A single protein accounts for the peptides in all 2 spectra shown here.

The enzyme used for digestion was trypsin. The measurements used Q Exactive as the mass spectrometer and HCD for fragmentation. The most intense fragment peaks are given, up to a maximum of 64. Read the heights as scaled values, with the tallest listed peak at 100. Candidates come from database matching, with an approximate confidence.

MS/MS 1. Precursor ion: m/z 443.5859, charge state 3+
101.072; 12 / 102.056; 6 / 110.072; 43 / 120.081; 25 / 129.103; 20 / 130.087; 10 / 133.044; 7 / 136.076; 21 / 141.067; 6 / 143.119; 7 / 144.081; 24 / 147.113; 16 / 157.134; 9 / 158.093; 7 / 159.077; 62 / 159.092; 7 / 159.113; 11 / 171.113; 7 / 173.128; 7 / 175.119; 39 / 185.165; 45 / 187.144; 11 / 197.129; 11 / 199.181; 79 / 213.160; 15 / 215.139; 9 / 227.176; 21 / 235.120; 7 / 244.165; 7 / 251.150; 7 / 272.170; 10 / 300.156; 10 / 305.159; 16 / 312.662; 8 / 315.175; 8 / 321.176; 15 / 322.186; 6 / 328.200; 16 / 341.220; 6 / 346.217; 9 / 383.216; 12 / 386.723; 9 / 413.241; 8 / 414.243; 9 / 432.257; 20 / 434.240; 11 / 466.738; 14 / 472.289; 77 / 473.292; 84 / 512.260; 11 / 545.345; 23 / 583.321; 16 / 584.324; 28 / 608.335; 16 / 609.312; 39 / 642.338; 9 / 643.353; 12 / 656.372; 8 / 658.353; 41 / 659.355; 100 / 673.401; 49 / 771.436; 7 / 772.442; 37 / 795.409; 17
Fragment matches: 175.119 (y1), 383.216 (y3), 512.260 (y4), 609.312 (y5), 305.159 (y5++), 795.409 (y7), 466.738 (y8++), 608.335 (y11++), 171.113 (b2), 158.093 (y1-NH3), 143.119 (a2), 102.056 (imm E), 110.072 (imm H)
Suggested sequence: LGLLHSVPEAHR
Reliability: 0.99

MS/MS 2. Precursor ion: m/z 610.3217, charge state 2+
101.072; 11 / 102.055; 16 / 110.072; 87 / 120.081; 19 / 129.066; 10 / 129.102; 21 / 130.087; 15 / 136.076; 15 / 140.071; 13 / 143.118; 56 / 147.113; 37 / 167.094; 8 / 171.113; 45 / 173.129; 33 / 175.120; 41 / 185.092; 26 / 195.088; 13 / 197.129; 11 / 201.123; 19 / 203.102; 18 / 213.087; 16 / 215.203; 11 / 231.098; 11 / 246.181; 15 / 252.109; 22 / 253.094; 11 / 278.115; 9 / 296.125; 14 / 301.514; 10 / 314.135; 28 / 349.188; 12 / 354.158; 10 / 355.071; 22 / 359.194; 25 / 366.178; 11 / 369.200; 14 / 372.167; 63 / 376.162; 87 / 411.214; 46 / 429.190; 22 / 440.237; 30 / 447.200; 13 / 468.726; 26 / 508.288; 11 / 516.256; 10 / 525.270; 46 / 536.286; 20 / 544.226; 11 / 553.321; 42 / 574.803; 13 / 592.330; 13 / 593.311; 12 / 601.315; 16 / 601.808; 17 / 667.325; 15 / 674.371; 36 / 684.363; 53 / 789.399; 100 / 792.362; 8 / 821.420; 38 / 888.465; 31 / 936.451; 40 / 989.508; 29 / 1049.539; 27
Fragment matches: 175.120 (y1), 369.200 (y2), 440.237 (y3), 553.321 (y4), 684.363 (y5), 821.420 (y6), 411.214 (y6++), 936.451 (y7), 468.726 (y7++), 1049.539 (y8), 525.270 (y8++), 574.803 (y9++), 171.113 (b2), 536.286 (b5), 667.325 (b6), 143.118 (a2), 508.288 (a5), 601.315 (precursor-H2O++), 601.808 (precursor-NH3++), 253.094 (DH internal), 366.178 (LDH internal), 110.072 (imm H)
Suggested sequence: AVLDHMLAH[Carbamidomethyl]R
Reliability: 0.90

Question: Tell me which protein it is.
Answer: Enoyl-CoA delta isomerase 1, mitochondrial (ECI1, A0A8V0YYX3, Gallus gallus).

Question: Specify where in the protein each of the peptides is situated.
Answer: LGLLHSVPEAHR (244-255), AVLDHMLAHR (297-306).

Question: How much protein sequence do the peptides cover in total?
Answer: 22 of 338 amino acid residues (7%).